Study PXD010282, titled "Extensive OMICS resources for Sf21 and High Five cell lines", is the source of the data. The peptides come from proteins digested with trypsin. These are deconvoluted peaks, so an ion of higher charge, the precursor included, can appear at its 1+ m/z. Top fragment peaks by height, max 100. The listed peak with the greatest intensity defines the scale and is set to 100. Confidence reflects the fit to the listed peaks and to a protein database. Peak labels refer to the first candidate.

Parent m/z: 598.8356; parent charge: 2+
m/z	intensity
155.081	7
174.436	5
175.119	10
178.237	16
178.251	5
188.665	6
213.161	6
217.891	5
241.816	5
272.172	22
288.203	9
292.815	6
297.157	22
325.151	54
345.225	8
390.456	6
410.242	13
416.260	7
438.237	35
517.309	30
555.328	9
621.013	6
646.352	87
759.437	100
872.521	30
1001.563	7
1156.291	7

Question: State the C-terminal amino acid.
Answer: Arginine, i.e. R.

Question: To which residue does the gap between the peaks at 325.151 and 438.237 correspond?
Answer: For a gap of 113.086, the match is leucine or isoleucine (L/I), with residue mass 113.084.

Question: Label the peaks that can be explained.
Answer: y_1+ (175.12) | internal-VL (213.16) | y_2+ (288.20) | a_3+ (297.16) | b_3+ (325.15) | y_3+ (345.23) | a_4+ (410.24) | y_4+ (416.26) | b_4+ (438.24) | y_5+ (517.31) | y_6+ (646.35) | y_7+ (759.44) | y_8+ (872.52)

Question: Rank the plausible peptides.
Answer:
1) (pyro)-QNVLLETAGLR (prob. 99%)

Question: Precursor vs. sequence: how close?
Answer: From the calculated m/z, 598.8353, an error of +0.5 ppm follows.